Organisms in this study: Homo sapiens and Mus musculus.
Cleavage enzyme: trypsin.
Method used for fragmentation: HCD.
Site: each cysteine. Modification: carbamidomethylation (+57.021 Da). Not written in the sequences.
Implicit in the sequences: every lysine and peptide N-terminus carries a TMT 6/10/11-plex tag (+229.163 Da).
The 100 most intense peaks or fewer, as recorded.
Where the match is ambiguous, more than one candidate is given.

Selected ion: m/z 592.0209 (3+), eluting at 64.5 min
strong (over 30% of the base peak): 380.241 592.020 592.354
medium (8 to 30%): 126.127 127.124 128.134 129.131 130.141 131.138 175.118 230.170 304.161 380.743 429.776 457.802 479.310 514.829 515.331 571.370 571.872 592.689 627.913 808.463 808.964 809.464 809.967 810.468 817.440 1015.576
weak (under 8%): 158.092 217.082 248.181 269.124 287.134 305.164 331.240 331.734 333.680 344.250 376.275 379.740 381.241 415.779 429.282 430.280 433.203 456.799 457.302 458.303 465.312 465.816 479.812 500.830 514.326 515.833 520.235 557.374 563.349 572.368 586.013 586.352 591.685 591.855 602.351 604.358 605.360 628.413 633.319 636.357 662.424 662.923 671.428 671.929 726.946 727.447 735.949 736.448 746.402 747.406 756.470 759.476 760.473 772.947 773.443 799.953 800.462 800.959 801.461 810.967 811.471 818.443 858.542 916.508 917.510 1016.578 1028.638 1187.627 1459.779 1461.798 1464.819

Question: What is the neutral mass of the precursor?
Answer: 1773.041 Da, from (m/z − 1.00728) × 3.

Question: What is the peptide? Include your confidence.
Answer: KGDVVALLSEER [0.99]

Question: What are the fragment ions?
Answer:
y1 +R 175.118
y2 +E 304.161
y3 +E 433.203
y4 +S 520.235
y5 +L 633.319
y6 +L 746.402
y7 +A 817.440
y8 +V 916.508
y9 +V 1015.576
y11 +GD 1187.627
b3 +KGD 759.476
b3++ 380.241
b4 +V 858.542
b4++ 429.776
b5++ +V 479.310
b6++ +A 514.829
b7++ +L 571.370
b8++ +L 627.913
b9++ +S 671.428
b10++ +E 735.949
y1-NH3 158.092
y2-NH3 287.134
b9-H2O++ 662.424
b10-H2O++ 726.946
prec-H2O+++ 586.013
prec+++ 592.020
internal SE 217.082
intact tag 230.170
reporter ion 126.127
reporter ion 127.124
reporter ion 128.134
reporter ion 129.131
reporter ion 130.141
reporter ion 131.138
y2 M+1 305.164
b3++ M+1 380.743
b3++ M+2 381.241
b4++ M+1 430.280
b5++ M+1 479.812
b6++ M+1 515.331
b6++ M+2 515.833
b7++ M+1 571.872
prec-H2O+++ M+1 586.352
prec+++ M+1 592.354
prec+++ M+2 592.689
b8++ M+1 628.413
b9-H2O++ M+1 662.923
b9++ M+1 671.929
b10-H2O++ M+1 727.447
b10++ M+1 736.448
y6 M+1 747.406
b3 M+1 760.473
y7 M+1 818.443
y8 M+1 917.510
y9 M+1 1016.578

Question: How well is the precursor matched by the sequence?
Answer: Error +0.4 ppm vs. calculated m/z 592.0207.